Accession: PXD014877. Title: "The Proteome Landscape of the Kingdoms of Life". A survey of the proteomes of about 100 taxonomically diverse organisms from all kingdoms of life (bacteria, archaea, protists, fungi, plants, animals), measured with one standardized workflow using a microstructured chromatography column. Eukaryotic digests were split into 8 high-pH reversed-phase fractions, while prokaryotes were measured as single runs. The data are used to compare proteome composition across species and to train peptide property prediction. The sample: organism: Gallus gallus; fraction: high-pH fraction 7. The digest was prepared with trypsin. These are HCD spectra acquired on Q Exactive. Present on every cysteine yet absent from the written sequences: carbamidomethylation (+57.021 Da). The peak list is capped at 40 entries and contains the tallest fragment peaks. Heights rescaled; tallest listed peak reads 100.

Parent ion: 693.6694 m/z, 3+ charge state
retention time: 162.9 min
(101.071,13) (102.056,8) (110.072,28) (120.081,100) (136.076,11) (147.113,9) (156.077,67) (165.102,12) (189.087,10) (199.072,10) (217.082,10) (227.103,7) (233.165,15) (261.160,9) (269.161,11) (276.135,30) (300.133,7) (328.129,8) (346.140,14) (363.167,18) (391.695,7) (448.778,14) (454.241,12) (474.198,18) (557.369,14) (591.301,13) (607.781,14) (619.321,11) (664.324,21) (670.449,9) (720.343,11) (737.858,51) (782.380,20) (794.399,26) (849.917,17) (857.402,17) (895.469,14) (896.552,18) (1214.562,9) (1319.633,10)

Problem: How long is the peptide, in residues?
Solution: Its length is 17 residues.

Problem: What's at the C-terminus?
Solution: H = histidine.

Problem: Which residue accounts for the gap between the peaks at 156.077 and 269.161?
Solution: A gap of 113.084 fits leucine or isoleucine (L/I), residue mass 113.084.

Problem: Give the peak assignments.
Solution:
  101.071 Imm-Q
  102.056 a1
  110.072 Imm-H
  120.081 Imm-F
  156.077 y1
  189.087 a2
  199.072 b2-H2O
  217.082 b2
  233.165 internal IF-CO
  261.160 internal IF
  269.161 y2
  276.135 internal FQ
  346.140 b3-H2O
  363.167 internal SFQ
  454.241 y4
  474.198 b4-H2O
  591.301 y5
  607.781 y10²⁺
  664.324 y11²⁺
  720.343 y6
  737.858 y12²⁺
  794.399 y13²⁺
  849.917 y14-NH3²⁺
  857.402 y7
  1214.562 y10

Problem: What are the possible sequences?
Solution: ESFQIFLDELHEHGQLH
Match probability: 0.99